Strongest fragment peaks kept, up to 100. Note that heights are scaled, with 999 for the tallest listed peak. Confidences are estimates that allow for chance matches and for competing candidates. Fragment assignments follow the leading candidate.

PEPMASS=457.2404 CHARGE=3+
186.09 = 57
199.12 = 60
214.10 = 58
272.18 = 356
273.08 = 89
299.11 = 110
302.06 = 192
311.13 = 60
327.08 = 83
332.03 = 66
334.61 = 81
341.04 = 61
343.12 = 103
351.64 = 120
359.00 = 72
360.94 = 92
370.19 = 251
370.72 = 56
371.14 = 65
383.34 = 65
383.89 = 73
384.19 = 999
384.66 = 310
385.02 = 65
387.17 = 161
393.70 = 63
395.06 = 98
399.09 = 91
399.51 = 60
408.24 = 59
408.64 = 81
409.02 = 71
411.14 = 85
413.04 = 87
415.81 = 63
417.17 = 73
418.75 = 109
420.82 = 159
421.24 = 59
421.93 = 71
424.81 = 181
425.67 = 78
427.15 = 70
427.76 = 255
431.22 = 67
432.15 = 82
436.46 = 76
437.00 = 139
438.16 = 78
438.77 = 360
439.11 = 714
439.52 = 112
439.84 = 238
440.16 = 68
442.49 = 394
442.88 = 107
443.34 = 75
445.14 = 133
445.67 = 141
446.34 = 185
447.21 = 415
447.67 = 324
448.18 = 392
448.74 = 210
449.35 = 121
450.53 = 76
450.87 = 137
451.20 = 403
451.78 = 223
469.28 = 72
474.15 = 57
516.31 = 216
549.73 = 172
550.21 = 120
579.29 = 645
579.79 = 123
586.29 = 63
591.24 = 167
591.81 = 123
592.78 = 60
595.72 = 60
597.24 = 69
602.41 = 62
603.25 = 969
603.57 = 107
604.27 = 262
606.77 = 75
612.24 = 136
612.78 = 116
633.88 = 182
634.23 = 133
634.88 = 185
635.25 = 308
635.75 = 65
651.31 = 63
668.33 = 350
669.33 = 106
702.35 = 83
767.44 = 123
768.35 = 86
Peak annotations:
- 272.18: y2
- 299.11: b3 or b6²⁺
- 334.61: b7²⁺
- 351.64: y6²⁺
- 384.19: b8²⁺
- 387.17: y3 or y7²⁺
- 427.76: b9²⁺
- 469.28: b5
- 516.31: y4
- 549.73: b11²⁺
- 597.24: b6
- 603.25: y5
- 668.33: b7
- 669.33: b7 M+1
- 702.35: y6
- 767.44: b8
Assignment: LNAGLQAVSEDPR (very strong)
PTMs: none | Chemical formula: C57H96N18O21 | Precursor error: -0.3 ppm | Intensity explained: 26% | Bonds covered: 6 of 12 | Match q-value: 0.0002 | Neutral mass: 1368.699 Da | Order not fixed by the main ion series: L1-L5, E10-D11, P12-R13

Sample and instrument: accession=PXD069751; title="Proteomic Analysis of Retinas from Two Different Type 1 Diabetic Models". The biological source of the sample is Mus musculus. Sample details: material: retina. The protein sample was treated with trypsin for digestion. Instrument used: Orbitrap Eclipse. Fragmentation used: CID. The fragment scans are low resolution (about ±0.5 m/z).